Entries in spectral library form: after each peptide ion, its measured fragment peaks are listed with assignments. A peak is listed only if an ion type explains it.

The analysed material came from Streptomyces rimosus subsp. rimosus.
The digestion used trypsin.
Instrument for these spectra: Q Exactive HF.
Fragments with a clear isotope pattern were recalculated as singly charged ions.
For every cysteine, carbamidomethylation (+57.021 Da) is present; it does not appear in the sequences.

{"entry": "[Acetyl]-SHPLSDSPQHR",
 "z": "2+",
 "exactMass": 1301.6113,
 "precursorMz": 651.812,
 "ms2": [[101.070,11,"imm. Q"],[110.072,681,"imm. H"],[175.119,162,"y1"],[235.117,44,"HP internal"],[239.114,76,"a2"],[249.099,278,"b2-18"],[267.109,383,"b2"],[312.177,38,"y2"],[477.243,19,"b4"],[537.283,33,"y4"],[587.287,17,"y10^2"],[624.322,250,"y5"],[642.806,12,"precursor-18^2"],[739.346,28,"y6"],[826.379,175,"y7"],[939.467,69,"y8"],[1019.505,28,"y9-17"],[1036.519,1000,"y9"],[1155.567,82,"y10-18"]]}
Confidence: firm, 99%

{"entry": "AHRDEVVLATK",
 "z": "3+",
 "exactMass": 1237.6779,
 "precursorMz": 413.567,
 "ms2": [[86.097,791,"imm. L/I"],[101.108,59,"imm. K"],[102.056,63,"imm. E"],[110.072,364,"imm. H"],[112.088,64,"imm. R-17"],[129.103,684,"y1-18"],[130.087,462,"y1-17"],[145.097,37,"AT-28 internal"],[147.113,568,"y1"],[155.082,40,"AT-18 internal"],[157.134,63,"LA-28 internal"],[173.092,99,"AT internal"],[181.109,70,"a2"],[185.129,103,"LA internal"],[185.166,130,"VL-28 internal"],[209.104,145,"b2"],[213.160,91,"VL internal"],[230.151,145,"y2-18"],[240.620,132,"b4^2"],[248.161,454,"y2"],[286.177,36,"LAT internal"],[301.187,78,"y3-18"],[319.198,406,"y3"],[346.161,27,"b6-17^2"],[395.203,45,"b7-18^2"],[409.194,36,"HRD internal"],[432.283,323,"y4"],[480.231,97,"b4"],[515.802,98,"y9^2"],[531.353,204,"y5"],[538.238,229,"HRDE internal"],[581.281,310,"a5"],[592.252,26,"b5-17"],[609.276,577,"b5"],[680.350,503,"a6"],[708.344,1000,"b6"],[779.418,112,"a7"],[807.412,813,"b7"],[920.497,320,"b8"],[991.532,38,"b9"],[1167.648,376,"y10"]]}
Confidence: firm, 99%

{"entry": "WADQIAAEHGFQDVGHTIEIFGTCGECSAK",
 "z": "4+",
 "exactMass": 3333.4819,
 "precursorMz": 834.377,
 "ms2": [[230.130,363,"a2"],[242.149,52,"QI internal"],[244.093,180,"DQ internal"],[258.126,260,"b2"],[315.130,108,"ADQ internal"],[357.178,75,"DQI internal"],[373.152,112,"b3"],[428.217,87,"ADQI internal"],[465.214,232,"y4"],[484.186,159,"b4-17"],[501.211,56,"b4"],[597.269,88,"b5-17"],[651.276,340,"y6"],[739.351,115,"b7-17"],[811.307,351,"y7"],[817.372,75,"y22^3"],[912.354,218,"y8"],[923.922,69,"b17-17^2"],[951.380,75,"y9-18"],[969.376,999,"y9"],[1026.474,110,"y28^3"],[1044.496,90,"b19-18^2"],[1098.454,75,"y10-18"],[1116.444,1000,"y10"],[1229.532,444,"y11"],[1340.568,63,"y12-18"],[1358.574,601,"y12"],[1361.113,56,"y25^2"],[1471.650,165,"y13"],[1472.674,95,"y27-18^2"],[1572.709,246,"y14"],[1847.858,420,"y17-18"],[1865.879,91,"y17"],[1976.931,74,"b18"],[2088.953,443,"b19-17"],[2105.965,310,"b19"],[2219.071,98,"b20"],[2313.043,115,"y21"],[2450.114,179,"y22"],[2721.197,100,"y25"]]}
Confidence: firm, 99%

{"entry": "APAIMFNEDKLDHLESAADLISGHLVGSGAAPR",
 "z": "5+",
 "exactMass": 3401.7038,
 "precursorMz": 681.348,
 "ms2": [[240.135,149,"b3"],[255.149,91,"y2-17"],[258.109,177,"AAD internal"],[272.176,277,"y2"],[282.182,193,"PAI internal"],[300.156,92,"ADL internal"],[345.142,160,"SAAD internal"],[371.191,93,"AADL internal"],[395.206,168,"ISGH internal"],[471.271,119,"y5"],[546.288,121,"y12-17^2"],[558.302,135,"y6"],[615.322,621,"y7"],[714.392,1000,"y8"],[805.434,115,"y24^3"],[827.481,572,"y9"],[1021.559,200,"y11"],[1108.589,863,"y12"],[1221.672,400,"y13"],[1449.785,249,"y15"],[1520.820,260,"y16"],[1678.895,299,"y18"],[1807.942,222,"y19"],[2068.970,287,"b19"],[2397.272,864,"y24-17"],[2772.406,124,"y27"],[2919.470,286,"y28"],[3050.500,249,"y29"],[3234.638,156,"y31"]]}
Confidence: firm, 99%